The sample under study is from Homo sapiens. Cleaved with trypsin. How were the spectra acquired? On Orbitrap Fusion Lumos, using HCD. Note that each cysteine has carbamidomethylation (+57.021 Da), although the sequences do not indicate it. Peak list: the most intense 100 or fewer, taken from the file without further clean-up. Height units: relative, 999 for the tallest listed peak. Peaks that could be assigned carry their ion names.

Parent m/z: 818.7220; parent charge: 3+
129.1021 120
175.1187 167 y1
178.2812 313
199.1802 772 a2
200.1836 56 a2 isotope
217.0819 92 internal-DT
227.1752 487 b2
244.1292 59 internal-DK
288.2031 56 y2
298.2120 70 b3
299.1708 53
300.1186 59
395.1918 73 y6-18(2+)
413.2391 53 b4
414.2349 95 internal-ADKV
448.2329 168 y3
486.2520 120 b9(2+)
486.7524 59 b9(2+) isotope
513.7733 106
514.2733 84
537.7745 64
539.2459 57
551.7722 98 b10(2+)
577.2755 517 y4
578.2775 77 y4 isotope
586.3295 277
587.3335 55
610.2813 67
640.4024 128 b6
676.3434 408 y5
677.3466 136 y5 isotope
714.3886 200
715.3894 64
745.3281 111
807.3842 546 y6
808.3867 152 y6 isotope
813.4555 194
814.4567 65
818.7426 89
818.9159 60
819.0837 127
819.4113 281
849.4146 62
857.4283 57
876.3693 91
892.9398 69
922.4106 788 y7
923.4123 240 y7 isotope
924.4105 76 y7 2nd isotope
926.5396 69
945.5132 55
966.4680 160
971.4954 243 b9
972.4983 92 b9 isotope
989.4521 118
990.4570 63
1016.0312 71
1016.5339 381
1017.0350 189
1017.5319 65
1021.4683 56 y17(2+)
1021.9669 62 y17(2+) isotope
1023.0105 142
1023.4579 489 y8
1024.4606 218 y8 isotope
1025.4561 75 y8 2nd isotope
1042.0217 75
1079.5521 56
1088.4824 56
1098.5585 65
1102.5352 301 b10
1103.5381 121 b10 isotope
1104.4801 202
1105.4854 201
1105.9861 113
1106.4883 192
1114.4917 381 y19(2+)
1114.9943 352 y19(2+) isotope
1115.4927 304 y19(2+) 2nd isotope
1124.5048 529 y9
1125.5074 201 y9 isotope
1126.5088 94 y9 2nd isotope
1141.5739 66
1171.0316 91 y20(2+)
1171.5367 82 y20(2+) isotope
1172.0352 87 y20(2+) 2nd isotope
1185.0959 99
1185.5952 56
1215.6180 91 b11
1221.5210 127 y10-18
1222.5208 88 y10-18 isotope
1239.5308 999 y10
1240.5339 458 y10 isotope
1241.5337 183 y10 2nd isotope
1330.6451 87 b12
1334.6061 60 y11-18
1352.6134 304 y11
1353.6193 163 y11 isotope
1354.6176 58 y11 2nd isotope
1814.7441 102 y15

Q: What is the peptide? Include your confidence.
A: ILADKVGCNMLDTTDMVECLR, 99%

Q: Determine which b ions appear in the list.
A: b2, b3, b4, b6, b9, b10, b11 and b12.

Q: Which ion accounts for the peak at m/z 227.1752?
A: The peak at m/z 227.1752 is the ion b2, which here means the first 2 residues (IL), charge 1+.

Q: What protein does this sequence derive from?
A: Neuroligin-4, X-linked (NLGN4X, Q8N0W4), residues 299 to 319.

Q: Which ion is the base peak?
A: That peak, m/z 1239.5308, is y10: the last 10 residues (DTTDMVECLR), charge 1+.